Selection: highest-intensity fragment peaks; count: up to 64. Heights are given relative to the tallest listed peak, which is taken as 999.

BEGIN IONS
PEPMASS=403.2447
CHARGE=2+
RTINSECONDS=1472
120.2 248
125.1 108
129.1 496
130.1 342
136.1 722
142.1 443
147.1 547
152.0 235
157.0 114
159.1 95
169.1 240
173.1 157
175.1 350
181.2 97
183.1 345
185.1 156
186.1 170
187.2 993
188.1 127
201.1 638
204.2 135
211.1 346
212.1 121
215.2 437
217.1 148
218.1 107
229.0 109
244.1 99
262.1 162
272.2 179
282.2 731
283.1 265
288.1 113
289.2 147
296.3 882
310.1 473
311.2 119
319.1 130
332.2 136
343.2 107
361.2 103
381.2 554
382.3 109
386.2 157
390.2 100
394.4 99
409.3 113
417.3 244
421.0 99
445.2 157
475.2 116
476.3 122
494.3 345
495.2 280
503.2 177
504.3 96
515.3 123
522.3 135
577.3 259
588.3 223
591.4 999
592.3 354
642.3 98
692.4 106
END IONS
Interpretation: LTPLAYK, 99%
Elemental formula: C39H64N8O10 | Precursor mass error: +0.4 ppm | Bond coverage: 6 of 6 | Observed mass: 804.475 Da | Stretches of unproven order: none
Fragment matches: 129.1 y1-H2O, 136.1 immonium Y, 147.1 y1, 187.2 a2, 215.2 b2, 296.3 y5^2, 310.1 y2, 381.2 y3, 382.3 y3 M+1, 394.4 precursor-H2O^2, 494.3 y4, 591.4 y5, 592.3 y5 M+1, 692.4 y6

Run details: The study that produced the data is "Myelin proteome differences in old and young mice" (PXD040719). Source species: Mus musculus. Recorded for this sample: strain: C57BL/6J; material: sciatic nerve myelin fraction (pooled nerves); extract: myelin isolated by sucrose gradient ultracentrifugation. Proteins were proteolysed with trypsin. These are HCD spectra acquired on Orbitrap Fusion Lumos. Low-resolution MS/MS; allow 0.5 m/z on fragment masses.